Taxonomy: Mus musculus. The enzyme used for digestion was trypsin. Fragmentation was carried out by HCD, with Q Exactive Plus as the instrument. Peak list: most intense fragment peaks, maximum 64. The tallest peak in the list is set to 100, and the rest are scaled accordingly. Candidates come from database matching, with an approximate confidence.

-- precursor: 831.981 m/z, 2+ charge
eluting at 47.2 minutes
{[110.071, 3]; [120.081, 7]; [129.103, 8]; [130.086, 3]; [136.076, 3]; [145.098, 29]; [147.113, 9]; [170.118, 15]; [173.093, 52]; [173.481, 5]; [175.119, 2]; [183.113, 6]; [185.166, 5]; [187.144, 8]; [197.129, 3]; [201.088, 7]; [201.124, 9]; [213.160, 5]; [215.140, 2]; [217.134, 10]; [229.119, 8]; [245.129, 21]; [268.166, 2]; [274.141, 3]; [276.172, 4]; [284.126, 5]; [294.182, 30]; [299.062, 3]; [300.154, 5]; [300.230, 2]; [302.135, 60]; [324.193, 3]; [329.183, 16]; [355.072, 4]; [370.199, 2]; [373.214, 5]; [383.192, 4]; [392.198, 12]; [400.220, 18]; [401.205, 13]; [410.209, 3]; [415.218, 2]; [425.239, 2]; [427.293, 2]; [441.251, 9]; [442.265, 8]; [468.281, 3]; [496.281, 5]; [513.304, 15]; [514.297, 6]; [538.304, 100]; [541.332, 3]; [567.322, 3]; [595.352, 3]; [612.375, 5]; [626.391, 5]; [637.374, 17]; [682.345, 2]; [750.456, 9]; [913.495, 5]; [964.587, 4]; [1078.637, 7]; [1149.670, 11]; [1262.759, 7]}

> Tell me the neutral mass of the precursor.
Evaluating 2 × (m/z − 1.00728) gives 1661.947 Da.

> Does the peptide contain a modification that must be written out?
Yes, namely hydroxyisobutyrylation on K8.

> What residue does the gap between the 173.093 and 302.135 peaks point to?
Delta = 129.042; match: glutamate (E) (residue mass 129.043).

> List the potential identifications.
TAEVLANK(hib)IVPFFK (confidence 0.90)

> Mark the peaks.
mz,ion
147.113,y1 +K
294.182,y2 +F
441.251,y3 +F
538.304,y4 +P
637.374,y5 +V
750.456,y6 +I
964.587,y7 +K(hib)
1078.637,y8 +N
1149.670,y9 +A
1262.759,y10 +L
173.093,b2 +TA
302.135,b3 +E
401.205,b4 +V
913.495,b8
129.103,y1-H2O
130.086,y1-NH3
276.172,y2-H2O
284.126,b3-H2O
383.192,b4-H2O
496.281,b5-H2O
682.345,b7-NH3
145.098,a2
274.141,a3
185.166,internal VL-CO
197.129,internal VP
201.088,internal AE
201.124,internal EV-CO
213.160,internal VL
217.134,internal PF-CO
229.119,internal EV
245.129,internal PF
300.154,internal AEV
329.183,internal NK(hib)
392.198,internal PFF
400.220,internal ANK(hib)
427.293,internal K(hib)IV
442.265,internal NK(hib)I
513.304,internal LANK(hib)
541.332,internal NK(hib)IV
120.081,imm F

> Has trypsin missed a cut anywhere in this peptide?
Missed cleavages: none.

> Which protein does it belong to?
Cytoplasmic dynein 1 heavy chain 1 (Dync1h1, Q9JHU4), residues 2059 to 2072.

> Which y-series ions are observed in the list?
y1, y2, y3, y4, y5, y6, y7, y8, y9 and y10.